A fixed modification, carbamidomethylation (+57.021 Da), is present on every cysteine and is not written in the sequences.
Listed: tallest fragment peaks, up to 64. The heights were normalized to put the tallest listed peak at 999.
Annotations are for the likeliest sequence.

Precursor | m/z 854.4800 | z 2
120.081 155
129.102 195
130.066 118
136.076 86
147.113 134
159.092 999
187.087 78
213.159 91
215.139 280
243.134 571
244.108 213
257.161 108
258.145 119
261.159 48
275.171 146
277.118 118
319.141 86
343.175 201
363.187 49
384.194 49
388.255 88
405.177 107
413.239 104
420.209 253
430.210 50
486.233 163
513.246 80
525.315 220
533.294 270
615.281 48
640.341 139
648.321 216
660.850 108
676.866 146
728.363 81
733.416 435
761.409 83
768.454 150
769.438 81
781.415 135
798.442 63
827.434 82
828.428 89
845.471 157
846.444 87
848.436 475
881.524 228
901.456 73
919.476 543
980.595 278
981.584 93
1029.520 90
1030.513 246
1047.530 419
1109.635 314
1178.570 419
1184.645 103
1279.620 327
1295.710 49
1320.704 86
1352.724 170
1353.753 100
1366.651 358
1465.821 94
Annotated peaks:
| m/z | ion |
|---|---|
| 147.113 | y1 +K |
| 275.171 | y2 +Q |
| 388.255 | y3 +L |
| 525.315 | y4 +H |
| 640.341 | y5 +D |
| 881.524 | y7 +IK |
| 980.595 | y8 +V |
| 1109.635 | y9 +E |
| 1295.710 | y10 +W |
| 1352.724 | y11 +G |
| 676.866 | y11(2+) |
| 1465.821 | y12 +L |
| 733.416 | y12(2+) |
| 243.134 | b2 +IE |
| 413.239 | b4 +LG |
| 728.363 | b6 +WE |
| 827.434 | b7 +V |
| 1320.704 | b11 |
| 660.850 | b11(2+) |
| 781.415 | b13(2+) +LQ |
| 129.102 | y1-H2O |
| 257.161 | y2-H2O |
| 258.145 | y2-NH3 |
| 215.139 | a2 |
| 845.471 | p-H2O(2+) |
| 213.159 | VI internal |
| 244.108 | GW internal |
| 486.233 | ELGW internal |
| 159.092 | imm. W |
Possible identities:
1. IELGWEVIKDHLQK (very high, 99%)
PTMs: none | Formula: C79H126N20O22 | From protein: Serine-protein kinase ATM (ATM, Q13315) | Residues: 389-402 | Residues the ladder does not order: I1-E2, I8-K9
Further peaks fit a co-eluting peptide: VGWSTMQASLDLGTDK, charge 2, m/z 854.92; its peaks: b3 343.175, y3 363.187, y4 420.209, b4 430.210, y5 533.294, y6 648.321, y7 761.409, y8 848.436, y9 919.476, y10 1047.530, y11 1178.570, y12 1279.620, y13 1366.651

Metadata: The origin of the sample is Homo sapiens. Recorded for this sample: strain: LoVo. Enzyme: trypsin. The spectra were recorded with HCD fragmentation.